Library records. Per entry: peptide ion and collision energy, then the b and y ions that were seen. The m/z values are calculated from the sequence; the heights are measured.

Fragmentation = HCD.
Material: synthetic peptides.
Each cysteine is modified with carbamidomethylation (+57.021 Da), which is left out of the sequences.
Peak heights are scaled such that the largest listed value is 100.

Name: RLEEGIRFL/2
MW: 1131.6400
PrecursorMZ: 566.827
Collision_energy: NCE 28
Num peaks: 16
132.102 9 y1
270.192 6 b2
279.170 27 y2
349.695 4 b6^2
399.235 28 b3
427.746 100 b7^2
435.271 2 y3
501.280 26 b8^2
528.278 41 b4
548.355 1 y4
585.299 19 b5
605.377 40 y5
698.383 20 b6
734.420 21 y6
863.462 15 y7
976.546 22 y8

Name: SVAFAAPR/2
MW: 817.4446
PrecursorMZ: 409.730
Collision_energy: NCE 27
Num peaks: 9
175.119 2 y1
187.108 50 b2
258.145 17 b3
272.172 5 y2
281.161 5 y5^2
343.209 12 y3
414.246 49 y4
561.314 38 y5
632.352 100 y6

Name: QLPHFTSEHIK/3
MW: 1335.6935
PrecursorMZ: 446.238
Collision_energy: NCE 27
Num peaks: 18
147.113 20 y1
199.132 5 y3^2
242.150 6 b2
260.197 14 y2
307.169 2 y5^2
357.693 4 y6^2
397.256 12 y3
431.227 15 y7^2
476.262 2 b4
499.756 35 y8^2
526.298 7 y4
548.283 100 y9^2
595.801 3 b10^2
604.825 3 y10^2
613.330 28 y5
714.378 35 y6
861.446 35 y7
998.505 4 y8

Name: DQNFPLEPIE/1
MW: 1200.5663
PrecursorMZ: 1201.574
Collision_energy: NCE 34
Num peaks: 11
148.060 3 y1
244.093 77 b2
261.145 19 y2
358.136 87 b3
358.197 100 y3
505.204 45 b4
600.324 1 y5
602.257 8 b5
697.377 34 y6
715.341 4 b6
844.384 12 b7

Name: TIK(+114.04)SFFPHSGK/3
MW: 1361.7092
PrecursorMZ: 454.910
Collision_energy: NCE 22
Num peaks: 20
147.113 1 y1
204.134 2 y2
215.139 17 b2
263.143 13 y5^2
291.166 5 y3
336.677 5 y6^2
346.192 1 b5^2
410.211 2 y7^2
419.727 3 b6^2
428.225 4 y4
453.727 15 y8^2
457.277 6 b3
525.278 37 y5
574.796 100 y9^2
631.338 6 y10^2
672.346 9 y6
691.377 5 b5
819.415 4 y7
838.446 3 b6
906.447 2 y8